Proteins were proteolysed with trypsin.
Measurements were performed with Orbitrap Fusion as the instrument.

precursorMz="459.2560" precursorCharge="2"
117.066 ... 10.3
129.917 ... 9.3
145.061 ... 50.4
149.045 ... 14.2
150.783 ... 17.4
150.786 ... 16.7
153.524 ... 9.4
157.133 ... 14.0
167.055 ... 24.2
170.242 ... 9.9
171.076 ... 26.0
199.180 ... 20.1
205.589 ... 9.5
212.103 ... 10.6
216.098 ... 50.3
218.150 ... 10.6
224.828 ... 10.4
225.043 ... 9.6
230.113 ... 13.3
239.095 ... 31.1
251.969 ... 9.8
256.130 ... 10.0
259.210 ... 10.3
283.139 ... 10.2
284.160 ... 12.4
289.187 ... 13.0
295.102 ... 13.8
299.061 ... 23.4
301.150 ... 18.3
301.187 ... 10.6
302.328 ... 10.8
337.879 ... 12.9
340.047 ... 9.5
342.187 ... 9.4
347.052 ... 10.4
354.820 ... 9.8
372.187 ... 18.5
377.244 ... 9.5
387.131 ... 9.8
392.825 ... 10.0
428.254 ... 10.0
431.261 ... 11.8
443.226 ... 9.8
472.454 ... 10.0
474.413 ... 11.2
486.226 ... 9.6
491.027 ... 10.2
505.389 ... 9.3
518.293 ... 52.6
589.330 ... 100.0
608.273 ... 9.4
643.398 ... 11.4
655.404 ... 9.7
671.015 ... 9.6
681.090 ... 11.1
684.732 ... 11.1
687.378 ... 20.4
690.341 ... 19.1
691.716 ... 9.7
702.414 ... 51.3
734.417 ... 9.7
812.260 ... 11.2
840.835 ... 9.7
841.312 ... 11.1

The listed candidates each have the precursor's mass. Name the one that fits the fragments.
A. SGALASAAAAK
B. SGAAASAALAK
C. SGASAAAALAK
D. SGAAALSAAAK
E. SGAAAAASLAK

Choice A, SGALASAAAAK. Matched fragment ions of the b and y series: 8 for A, 4 for B, 4 for C, 5 for D and 4 for E.

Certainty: very high
Identified fragments: 589.33 is y7; 518.29 is y6; 702.41 is y8; 145.06 is b2; 216.10 is b3; 301.15 is ASAA internal; 230.11 is ASA internal; 289.19 is y3; 431.26 is y5; 218.15 is y2; 212.10 is ASA-H2O internal; 117.07 is a2